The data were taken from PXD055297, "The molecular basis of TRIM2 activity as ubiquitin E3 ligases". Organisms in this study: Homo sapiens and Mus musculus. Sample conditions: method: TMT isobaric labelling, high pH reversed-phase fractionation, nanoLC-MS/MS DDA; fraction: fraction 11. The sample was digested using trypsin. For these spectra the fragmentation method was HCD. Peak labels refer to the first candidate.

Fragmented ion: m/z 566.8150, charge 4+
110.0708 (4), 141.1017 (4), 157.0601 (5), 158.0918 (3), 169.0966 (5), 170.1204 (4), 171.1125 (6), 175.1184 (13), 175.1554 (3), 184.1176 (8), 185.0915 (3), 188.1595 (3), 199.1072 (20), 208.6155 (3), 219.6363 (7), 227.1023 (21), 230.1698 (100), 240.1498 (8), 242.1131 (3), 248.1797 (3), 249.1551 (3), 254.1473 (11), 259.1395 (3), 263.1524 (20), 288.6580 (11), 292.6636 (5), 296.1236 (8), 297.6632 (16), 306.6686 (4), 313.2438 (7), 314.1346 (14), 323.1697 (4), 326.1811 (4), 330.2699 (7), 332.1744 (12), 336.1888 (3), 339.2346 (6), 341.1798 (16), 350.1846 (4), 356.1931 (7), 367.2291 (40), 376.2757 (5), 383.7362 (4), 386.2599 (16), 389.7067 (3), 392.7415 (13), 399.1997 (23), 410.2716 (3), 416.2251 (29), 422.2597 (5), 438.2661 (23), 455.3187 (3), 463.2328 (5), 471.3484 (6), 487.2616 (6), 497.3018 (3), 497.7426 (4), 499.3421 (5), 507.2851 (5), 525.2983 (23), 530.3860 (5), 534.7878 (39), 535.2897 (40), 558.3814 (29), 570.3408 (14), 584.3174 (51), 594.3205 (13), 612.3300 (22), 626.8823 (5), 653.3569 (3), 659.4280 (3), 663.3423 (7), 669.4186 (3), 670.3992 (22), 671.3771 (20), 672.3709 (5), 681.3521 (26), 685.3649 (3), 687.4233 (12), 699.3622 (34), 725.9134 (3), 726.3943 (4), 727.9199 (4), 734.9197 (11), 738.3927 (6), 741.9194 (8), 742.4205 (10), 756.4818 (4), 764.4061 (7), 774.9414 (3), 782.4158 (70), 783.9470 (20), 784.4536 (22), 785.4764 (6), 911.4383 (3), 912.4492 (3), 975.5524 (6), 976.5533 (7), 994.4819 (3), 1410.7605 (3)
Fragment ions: {"175.1184": "y1 +R", "416.2251": "y4 +PGS", "208.6155": "y4++", "487.2616": "y5 +A", "584.3174": "y6 +P", "292.6636": "y6++", "685.3649": "y7 +T", "782.4158": "y8 +P", "570.3408": "y9++ +K(+229.16)", "626.8823": "y10++ +L", "670.3992": "y11++ +S", "734.9197": "y12++ +E", "367.2291": "b1 +(+229.16)-H", "184.1176": "b1++", "438.2661": "b2 +A", "219.6363": "b2++", "525.2983": "b3 +S", "263.1524": "b3++", "612.3300": "b4 +S", "306.6686": "b4++", "699.3622": "b5 +S", "350.1846": "b5++", "463.2328": "b7++ +PE", "741.9194": "b10++ +SLK(+229.16)", "158.0918": "y1-NH3", "399.1997": "y4-NH3", "764.4061": "y8-H2O", "725.9134": "y12-H2O++", "507.2851": "b3-H2O", "254.1473": "b3-H2O++", "594.3205": "b4-H2O", "297.6632": "b4-H2O++", "681.3521": "b5-H2O", "341.1798": "b5-H2O++", "389.7067": "b6-H2O++", "994.4819": "b8-H2O", "497.7426": "b8-H2O++", "339.2346": "a1", "410.2716": "a2", "497.3018": "a3", "141.1017": "int PA-CO", "169.0966": "int PA", "171.1125": "int PT-CO", "185.0915": "int SP", "199.1072": "int PT", "227.1023": "int PE", "242.1131": "int PGS", "296.1236": "int SPE-H2O", "314.1346": "int SPE", "323.1697": "int PAPG", "455.3187": "int K(+229.16)P", "471.3484": "int LK(+229.16)", "558.3814": "int SLK(+229.16)", "687.4233": "int ESLK(+229.16)", "110.0708": "imm. H", "230.1698": "tag ion", "742.4205": "b10++ isotope"}
Proposed peptides:
#1 (+229.16)-HASSSPESLK(+229.16)PTPAPGSR (confidence 99%)
PTMs: a TMT 6/10/11-plex tag on the N-terminus and a TMT 6/10/11-plex tag on K10; Calculated monoisotopic mass: 2263.2326 Da; Precursor mass error: -0.8 ppm; Explained intensity: 71%; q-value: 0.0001; From protein: Serine/arginine repetitive matrix protein 2 (Srrm2, Q8BTI8); Location: 431-448; Taxon: Mus musculus; Measured neutral mass: 2263.231 Da; Order taken from the database: P15-S17